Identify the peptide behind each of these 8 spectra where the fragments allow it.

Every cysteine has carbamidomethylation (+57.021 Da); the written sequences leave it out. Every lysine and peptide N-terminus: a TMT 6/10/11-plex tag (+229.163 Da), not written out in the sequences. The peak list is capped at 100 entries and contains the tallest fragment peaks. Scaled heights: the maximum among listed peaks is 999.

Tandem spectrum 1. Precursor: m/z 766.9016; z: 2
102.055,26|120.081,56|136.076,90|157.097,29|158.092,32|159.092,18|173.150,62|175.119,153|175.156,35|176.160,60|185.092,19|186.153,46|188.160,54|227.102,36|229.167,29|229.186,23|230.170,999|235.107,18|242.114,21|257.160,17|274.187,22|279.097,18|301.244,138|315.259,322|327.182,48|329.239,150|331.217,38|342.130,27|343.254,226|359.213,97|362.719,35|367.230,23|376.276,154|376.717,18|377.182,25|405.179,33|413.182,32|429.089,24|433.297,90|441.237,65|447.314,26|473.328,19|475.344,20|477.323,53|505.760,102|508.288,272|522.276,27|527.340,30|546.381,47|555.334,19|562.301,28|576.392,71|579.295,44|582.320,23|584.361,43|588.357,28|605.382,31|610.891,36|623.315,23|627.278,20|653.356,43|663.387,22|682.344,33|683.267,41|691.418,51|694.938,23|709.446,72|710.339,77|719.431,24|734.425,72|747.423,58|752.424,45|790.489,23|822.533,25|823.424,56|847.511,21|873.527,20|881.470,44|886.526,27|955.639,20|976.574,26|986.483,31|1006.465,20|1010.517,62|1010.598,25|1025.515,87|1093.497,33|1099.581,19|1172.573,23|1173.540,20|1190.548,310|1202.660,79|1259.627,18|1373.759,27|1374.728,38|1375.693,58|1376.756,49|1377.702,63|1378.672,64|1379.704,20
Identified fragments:
230.170	tag ion
315.259	a1
1190.548	y10
508.288	y4
343.254	b1
175.119	y1
136.076	Imm-Y
1025.515	b7
747.423	b5
120.081	Imm-F
584.361	b4
683.267	PSGYYD internal
405.179	PSGY internal
1093.497	y9
158.092	y1-NH3
527.340	b3
719.431	a5
1172.573	b8
623.315	y5
274.187	y2
242.114	PSG internal
1006.465	y8
257.160	y2-NH3
Candidate peptides:
1. LPSGYYDFSVR, probability 0.99
Mods: only the fixed ones
Elemental formula: C69[13C]4H106N15[15N]O20
Share of listed intensity explained: 47%
Protein: Dolichyl-diphosphooligosaccharide--protein glycosyltransferase subunit 2 (Rpn2, P25235)
Residues: 341-351
Residues the ladder does not order: none

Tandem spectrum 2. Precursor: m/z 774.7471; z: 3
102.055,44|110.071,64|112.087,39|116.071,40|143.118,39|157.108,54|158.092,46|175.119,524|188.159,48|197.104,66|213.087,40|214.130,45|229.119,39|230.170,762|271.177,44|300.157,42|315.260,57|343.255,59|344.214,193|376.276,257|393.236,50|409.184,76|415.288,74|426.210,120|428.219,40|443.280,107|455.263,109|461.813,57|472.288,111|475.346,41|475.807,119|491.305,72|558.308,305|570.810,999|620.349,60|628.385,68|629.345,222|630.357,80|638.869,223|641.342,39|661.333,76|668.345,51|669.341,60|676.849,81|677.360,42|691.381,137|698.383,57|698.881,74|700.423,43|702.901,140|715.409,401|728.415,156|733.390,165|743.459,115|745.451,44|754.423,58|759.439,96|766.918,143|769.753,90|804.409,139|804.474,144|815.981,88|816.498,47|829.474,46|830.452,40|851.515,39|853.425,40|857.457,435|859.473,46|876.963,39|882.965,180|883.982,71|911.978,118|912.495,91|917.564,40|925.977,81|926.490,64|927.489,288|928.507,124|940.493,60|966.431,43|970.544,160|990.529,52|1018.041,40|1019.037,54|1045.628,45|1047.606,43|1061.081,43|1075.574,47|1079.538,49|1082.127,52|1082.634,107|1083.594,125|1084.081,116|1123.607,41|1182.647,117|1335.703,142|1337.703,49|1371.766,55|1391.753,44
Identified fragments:
570.810	y11^2+
230.170	tag ion
175.119	y1
857.457	b6
715.409	y7
558.308	b3
927.489	y9
629.345	b4
344.214	b1
882.965	y17^2+
733.390	y14^2+
970.544	b7
728.415	b5
804.409	b13^2+
1083.594	y10
426.210	PDGR internal
472.288	y4
455.263	y4-NH3
443.280	b2
676.849	y13^2+
925.977	b16^2+
415.288	a2
157.108	y1-H2O
158.092	y1-NH3
214.130	GR internal
102.055	Imm-E
271.177	y2-NH3
700.423	a5
300.157	AVE internal
213.087	PD internal
112.087	Imm-R-NH3
229.119	VE internal
Candidate peptides:
1. NVDAVEIPDGRPDSGVPSLR, probability 0.99
Mods: only the fixed ones
Elemental formula: C96[13C]4H165N28[15N]O34
Share of listed intensity explained: 55%
Residues the ladder does not order: P8-D9, P12-D13, S14-V16, P17-L19

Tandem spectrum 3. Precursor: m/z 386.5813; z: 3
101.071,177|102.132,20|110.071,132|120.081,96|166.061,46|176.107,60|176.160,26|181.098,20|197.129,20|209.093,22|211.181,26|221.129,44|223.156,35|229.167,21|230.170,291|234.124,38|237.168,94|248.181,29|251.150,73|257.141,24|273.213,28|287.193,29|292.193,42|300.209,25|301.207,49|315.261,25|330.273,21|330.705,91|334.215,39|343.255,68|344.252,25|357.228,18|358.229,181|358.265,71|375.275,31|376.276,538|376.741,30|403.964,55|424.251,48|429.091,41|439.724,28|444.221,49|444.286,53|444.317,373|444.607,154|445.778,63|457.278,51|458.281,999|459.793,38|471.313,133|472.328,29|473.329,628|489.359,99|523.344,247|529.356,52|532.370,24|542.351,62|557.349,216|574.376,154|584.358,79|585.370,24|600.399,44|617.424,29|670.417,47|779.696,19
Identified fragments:
473.329	y2
376.276	y1
230.170	tag ion
557.349	y3-NH3
574.376	y3
237.168	y2^2+
584.358	b4
358.265	y1-H2O
287.193	b1
Candidate peptides:
1. GSPLTPK, probability 0.80

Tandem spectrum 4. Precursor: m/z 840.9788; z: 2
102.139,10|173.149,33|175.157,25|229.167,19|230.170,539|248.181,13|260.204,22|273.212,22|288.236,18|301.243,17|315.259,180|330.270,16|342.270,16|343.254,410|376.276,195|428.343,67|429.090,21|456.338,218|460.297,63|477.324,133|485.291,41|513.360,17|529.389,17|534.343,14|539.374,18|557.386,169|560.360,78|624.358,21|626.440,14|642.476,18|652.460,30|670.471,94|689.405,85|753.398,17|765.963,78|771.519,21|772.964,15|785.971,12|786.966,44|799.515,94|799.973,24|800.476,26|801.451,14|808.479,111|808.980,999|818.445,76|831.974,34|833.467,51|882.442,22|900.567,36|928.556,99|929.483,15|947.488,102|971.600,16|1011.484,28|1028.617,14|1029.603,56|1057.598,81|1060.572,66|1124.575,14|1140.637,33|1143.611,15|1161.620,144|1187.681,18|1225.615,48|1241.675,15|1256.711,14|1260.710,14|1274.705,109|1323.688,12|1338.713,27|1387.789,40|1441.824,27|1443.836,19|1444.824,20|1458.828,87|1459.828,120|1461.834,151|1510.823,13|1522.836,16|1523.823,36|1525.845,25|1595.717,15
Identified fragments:
808.980	precursor-CH4SO^2+
230.170	tag ion
343.254	b1
456.338	b2
376.276	y1
315.259	a1
557.386	b3
1161.620	y8-CH4SO
477.324	y2
1274.705	y9-CH4SO
947.488	y6-CH4SO
928.556	b6
799.515	b5
670.471	b4
689.405	y4-CH4SO
1057.598	b7
560.360	y3-CH4SO
818.445	y5-CH4SO
428.343	a2
1060.572	y7-CH4SO
460.297	y2-NH3
1029.603	a7
1225.615	y8
900.567	a6
831.974	precursor-H2O^2+
1140.637	b8-CH4SO
652.460	b4-H2O
1011.484	y6
1338.713	y9
882.442	y5
624.358	y3
771.519	a5
539.374	b3-H2O
642.476	a4
753.398	y4
529.389	a3
1241.675	b9-CH4SO
1124.575	y7
Candidate peptides:
1. LITLEEEM[+15.9949]TK, probability 0.99
Mods: oxidation on M8
Elemental formula: C68[13C]8H131N13[15N]2O24S
Share of listed intensity explained: 76%
Protein: Protein disulfide-isomerase (P4hb, P04785)
Residues: 319-328
Residues the ladder does not order: none

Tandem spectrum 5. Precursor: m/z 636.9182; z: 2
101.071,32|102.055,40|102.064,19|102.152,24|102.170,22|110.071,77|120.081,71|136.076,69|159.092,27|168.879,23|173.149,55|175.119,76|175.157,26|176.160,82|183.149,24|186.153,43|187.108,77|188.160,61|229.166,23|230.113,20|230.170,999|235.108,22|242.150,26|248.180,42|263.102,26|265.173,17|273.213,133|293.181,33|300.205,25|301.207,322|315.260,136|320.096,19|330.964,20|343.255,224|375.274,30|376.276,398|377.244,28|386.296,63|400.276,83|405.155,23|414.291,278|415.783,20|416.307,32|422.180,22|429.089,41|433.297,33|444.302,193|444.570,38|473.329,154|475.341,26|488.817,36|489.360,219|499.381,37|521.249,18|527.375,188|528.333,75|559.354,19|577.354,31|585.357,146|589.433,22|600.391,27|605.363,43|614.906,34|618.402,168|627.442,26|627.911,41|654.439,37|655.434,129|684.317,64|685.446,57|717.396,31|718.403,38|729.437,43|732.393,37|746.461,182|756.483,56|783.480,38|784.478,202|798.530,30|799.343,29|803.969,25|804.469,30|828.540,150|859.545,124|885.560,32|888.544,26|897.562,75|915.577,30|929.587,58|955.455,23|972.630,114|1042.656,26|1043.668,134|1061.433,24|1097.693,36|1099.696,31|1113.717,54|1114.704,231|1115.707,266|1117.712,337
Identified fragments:
230.170	tag ion
376.276	y1
301.207	b1
414.291	b2
489.360	y2
784.478	b5
527.375	b3
746.461	y4
618.402	y3
273.213	a1
655.434	b4
859.545	y5
972.630	y6
897.562	b6
386.296	a2
756.483	a5
729.437	y4-NH3
627.911	precursor-H2O^2+
102.055	Imm-E
499.381	a3
101.071	Imm-Q
600.391	y3-H2O
627.442	a4
Candidate peptides:
1. ALLQELK, probability 0.98
Mods: only the fixed ones
Elemental formula: C53[13C]8H107N11[15N]2O15
Share of listed intensity explained: 47%
Residues the ladder does not order: none

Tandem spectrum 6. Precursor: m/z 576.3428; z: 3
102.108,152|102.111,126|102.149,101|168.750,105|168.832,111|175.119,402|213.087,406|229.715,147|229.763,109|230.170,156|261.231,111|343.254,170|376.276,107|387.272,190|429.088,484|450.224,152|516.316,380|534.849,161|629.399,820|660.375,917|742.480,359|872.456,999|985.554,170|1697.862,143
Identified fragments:
872.456	b6
660.375	b4
629.399	y5
213.087	DP internal
175.119	y1
516.316	y4
742.480	y6
387.272	y3
343.254	b1
230.170	tag ion
Candidate peptides:
1. LTTDPDLILEVLR, probability 0.99
Mods: only the fixed ones
Elemental formula: C75[13C]4H136N17[15N]O24
Share of listed intensity explained: 69%
Protein: La ribonucleoprotein 4 (Larp4, A0A8I6ABX4)
Residues: 162-174
Residues the ladder does not order: T2-D4, P5-D6, V11-L12

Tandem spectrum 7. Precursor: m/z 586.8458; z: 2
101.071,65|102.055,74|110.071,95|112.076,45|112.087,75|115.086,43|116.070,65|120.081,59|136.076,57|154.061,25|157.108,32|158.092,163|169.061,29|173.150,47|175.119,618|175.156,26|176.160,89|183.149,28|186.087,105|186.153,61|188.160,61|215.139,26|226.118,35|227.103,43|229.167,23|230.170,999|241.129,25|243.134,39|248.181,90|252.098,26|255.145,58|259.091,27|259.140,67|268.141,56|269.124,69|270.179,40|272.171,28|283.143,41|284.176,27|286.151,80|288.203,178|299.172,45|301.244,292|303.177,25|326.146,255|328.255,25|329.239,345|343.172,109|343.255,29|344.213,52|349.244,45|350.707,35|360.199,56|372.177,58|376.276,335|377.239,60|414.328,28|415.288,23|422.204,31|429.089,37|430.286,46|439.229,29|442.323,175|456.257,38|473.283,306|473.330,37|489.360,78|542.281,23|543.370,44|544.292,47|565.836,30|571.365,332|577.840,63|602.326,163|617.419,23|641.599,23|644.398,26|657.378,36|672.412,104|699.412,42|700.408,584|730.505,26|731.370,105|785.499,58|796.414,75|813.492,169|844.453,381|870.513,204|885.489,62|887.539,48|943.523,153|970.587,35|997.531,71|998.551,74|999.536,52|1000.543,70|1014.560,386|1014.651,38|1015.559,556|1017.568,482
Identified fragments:
230.170	tag ion
175.119	y1
700.408	b4
844.453	y7
329.239	b1
571.365	b3
473.283	y4
301.244	a1
870.513	b6
442.323	b2
813.492	b5
602.326	y5
158.092	y1-NH3
343.172	y3-NH3
731.370	y6
672.412	a4
286.151	y2-NH3
112.087	Imm-R-NH3
102.055	Imm-E
101.071	Imm-Q
577.840	precursor-H2O^2+
372.177	LEE internal
785.499	a5
360.199	y3
299.172	LGQ internal
543.370	a3
456.257	y4-NH3
157.108	y1-H2O
414.328	a2
303.177	y2
Candidate peptides:
1. VLEELGQR, probability 0.99
Mods: only the fixed ones
Elemental formula: C48[13C]4H90N13[15N]O16
Share of listed intensity explained: 53%
Protein: Heat shock protein 105 kDa (Hsph1, Q66HA8)
Residues: 716-723
Residues the ladder does not order: none

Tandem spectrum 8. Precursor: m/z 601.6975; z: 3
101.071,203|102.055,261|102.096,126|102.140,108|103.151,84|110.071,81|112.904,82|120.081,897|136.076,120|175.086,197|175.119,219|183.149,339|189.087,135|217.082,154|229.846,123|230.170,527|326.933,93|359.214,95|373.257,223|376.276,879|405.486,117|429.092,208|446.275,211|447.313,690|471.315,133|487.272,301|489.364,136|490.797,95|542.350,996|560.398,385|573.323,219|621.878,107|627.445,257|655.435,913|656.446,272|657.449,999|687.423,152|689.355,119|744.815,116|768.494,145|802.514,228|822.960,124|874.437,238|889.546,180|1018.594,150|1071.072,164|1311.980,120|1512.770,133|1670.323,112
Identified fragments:
657.449	y4
542.350	b3
655.435	b4
120.081	Imm-F
376.276	y1
447.313	y2
230.170	tag ion
560.398	y3
102.055	Imm-E
101.071	Imm-Q
217.082	SE internal
189.087	SE-CO internal
Candidate peptides:
1. VVNLFSEQPLAK, probability 0.99
Mods: only the fixed ones
Elemental formula: C78[13C]8H141N17[15N]2O22
Share of listed intensity explained: 54%
Protein: Small ribosomal subunit protein mS33 (Mrps33, Q0ZFS4)
Residues: 46-57
Residues the ladder does not order: V1-N3, F5-Q8

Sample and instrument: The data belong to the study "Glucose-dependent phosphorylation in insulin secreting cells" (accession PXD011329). Species of origin: Rattus norvegicus. The study asks how glucose stimulation changes protein phosphorylation and kinase activity over time in insulin-secreting rat beta-cells. INS-1E cells were exposed to high glucose (16.7 mM) or kept at low glucose (2.5 mM) for 5, 30 and 60 min. Samples were TMT10plex-multiplexed, so each run holds several conditions, and both phospho-enriched and non-enriched fractions were analysed. Cleaved with trypsin. The measurements were made on LTQ Orbitrap Elite.